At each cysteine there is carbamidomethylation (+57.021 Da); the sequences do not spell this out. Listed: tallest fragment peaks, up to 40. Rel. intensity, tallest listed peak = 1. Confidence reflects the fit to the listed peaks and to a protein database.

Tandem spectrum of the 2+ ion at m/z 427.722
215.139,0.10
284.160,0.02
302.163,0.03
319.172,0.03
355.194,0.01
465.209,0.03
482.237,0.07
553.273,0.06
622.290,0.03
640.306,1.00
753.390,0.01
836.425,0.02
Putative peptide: TISAYGSR
ID confidence: 99%
Modifications: none | Formula: C36H59N11O13 | Theoretical neutral mass: 853.4294 Da | Intensity explained: 97% | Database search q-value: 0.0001
Peak labels:
  215.139 b2
  284.160 b3-H2O
  319.172 y3
  355.194 b4-H2O
  465.209 y4-NH3
  482.237 y4
  553.273 y5
  622.290 y6-H2O
  640.306 y6
  753.390 y7

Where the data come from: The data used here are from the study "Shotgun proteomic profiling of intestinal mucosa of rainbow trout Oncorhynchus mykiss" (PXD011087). Sample source (organism): Oncorhynchus mykiss. Protease used: trypsin. The mass spectrometer used for acquisition was TripleTOF 5600.